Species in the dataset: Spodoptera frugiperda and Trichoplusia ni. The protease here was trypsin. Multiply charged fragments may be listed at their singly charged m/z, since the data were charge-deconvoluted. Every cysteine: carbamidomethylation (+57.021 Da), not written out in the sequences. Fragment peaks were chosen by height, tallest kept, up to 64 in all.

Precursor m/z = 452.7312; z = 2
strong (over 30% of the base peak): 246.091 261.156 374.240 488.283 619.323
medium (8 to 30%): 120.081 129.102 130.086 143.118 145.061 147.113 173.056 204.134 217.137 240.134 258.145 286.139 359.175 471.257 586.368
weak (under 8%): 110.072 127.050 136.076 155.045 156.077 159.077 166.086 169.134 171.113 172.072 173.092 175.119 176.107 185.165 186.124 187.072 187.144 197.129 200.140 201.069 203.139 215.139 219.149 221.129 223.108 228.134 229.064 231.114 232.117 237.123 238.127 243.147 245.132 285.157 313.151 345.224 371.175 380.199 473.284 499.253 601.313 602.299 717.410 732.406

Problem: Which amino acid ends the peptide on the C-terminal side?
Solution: The residue is lysine (K).

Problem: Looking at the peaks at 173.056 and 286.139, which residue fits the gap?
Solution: Observed 113.083, residue mass 113.084, matched to leucine or isoleucine (L/I).

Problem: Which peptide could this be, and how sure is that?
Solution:
* DGIMNLGGK: firm

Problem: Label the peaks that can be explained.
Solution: 147.113 -> y1, 204.134 -> y2, 261.156 -> y3, 374.240 -> y4, 488.283 -> y5, 619.323 -> y6, 732.406 -> y7, 173.056 -> b2, 286.139 -> b3, 129.102 -> y1-H2O, 130.086 -> y1-NH3, 186.124 -> y2-H2O, 243.147 -> y3-H2O, 471.257 -> y5-NH3, 602.299 -> y6-NH3, 155.045 -> b2-H2O, 145.061 -> a2, 258.145 -> a3, 143.118 -> internal-GI-CO, 171.113 -> internal-GI, 200.140 -> internal-NL-CO, 217.137 -> internal-IM-CO, 228.134 -> internal-NL, 245.132 -> internal-IM, 246.091 -> internal-MN, 285.157 -> internal-NLG, 359.175 -> internal-IMN